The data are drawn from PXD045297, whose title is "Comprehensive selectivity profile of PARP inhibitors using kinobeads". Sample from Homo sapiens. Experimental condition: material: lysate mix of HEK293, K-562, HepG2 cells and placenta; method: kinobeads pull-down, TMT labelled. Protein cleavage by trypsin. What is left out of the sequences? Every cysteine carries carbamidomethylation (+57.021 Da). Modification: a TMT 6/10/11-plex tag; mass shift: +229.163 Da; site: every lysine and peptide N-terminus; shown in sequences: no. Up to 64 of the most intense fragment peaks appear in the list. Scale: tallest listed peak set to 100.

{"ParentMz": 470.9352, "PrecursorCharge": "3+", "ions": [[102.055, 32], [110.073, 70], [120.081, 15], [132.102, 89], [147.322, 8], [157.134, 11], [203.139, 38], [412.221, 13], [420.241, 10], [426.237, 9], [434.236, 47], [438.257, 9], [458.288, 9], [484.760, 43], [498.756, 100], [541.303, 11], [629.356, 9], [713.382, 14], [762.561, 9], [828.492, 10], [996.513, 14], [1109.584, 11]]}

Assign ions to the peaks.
{"102.055": "immonium E", "110.073": "immonium H", "132.102": "y1", "203.139": "y2", "434.236": "b5++", "498.756": "b6++", "629.356": "b3", "713.382": "b4-NH3", "996.513": "b6", "1109.584": "b7"}

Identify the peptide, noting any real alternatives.
NRETHEIVAL (firm, 99%)